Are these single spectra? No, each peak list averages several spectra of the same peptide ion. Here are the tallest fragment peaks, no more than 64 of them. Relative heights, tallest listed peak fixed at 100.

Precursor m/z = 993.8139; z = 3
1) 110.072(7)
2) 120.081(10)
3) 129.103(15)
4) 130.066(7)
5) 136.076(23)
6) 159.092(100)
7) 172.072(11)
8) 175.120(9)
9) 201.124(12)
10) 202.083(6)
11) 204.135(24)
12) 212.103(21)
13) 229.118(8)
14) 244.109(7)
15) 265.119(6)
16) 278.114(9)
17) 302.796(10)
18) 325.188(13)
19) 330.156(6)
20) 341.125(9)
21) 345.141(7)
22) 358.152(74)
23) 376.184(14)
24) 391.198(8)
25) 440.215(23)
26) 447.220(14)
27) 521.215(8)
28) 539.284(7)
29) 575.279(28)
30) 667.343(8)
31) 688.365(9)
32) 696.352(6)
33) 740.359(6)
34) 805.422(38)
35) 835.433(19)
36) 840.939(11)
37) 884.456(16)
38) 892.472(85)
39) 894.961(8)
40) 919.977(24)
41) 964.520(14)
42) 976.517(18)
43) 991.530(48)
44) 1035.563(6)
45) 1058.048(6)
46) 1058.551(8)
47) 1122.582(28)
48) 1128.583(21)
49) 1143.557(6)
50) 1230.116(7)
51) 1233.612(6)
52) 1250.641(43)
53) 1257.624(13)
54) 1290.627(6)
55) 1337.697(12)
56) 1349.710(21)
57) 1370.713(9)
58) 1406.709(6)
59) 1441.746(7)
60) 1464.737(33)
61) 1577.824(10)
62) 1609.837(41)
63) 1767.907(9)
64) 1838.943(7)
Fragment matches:
imm(W)	159.092
b3	358.152
y11	991.530
y17	1609.837
y17++	805.422
y7	575.279
y2	204.135
y20++	919.977
imm(Y)	136.076
y12	1128.583
y9	835.433
y21++	976.517
y19++	884.456
y1-H2O	129.103
y5	447.220
y4	376.184
y13	1257.624
b2	172.072
y18++	840.939
imm(F)	120.081
b3-NH3	341.125
y19	1767.907
y14	1370.713
y8	688.365
NY internal	278.114
y22++ M+1	1058.551
NYL internal	391.198
b4	521.215
TEN internal	345.141
y20	1838.943
imm(H)	110.072
y25++	1230.116
y15	1441.746
GW internal	244.109
YT internal	265.119
a3	330.156
y22++	1058.048
Candidate: NGWYTENYLASAPAALEHGVFIGAAGDGK - secure
Modified residues: none
Chemical formula: C135H195N35O42
Matched intensity: 62%
Bond coverage: 20 of 28
Stretches of unproven order: N1-G2, T5-N7, P13-A14, G19-V20, G23-A24, G26-D27, G28-K29

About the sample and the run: Material from Escherichia coli was analysed. Acquired with HCD fragmentation.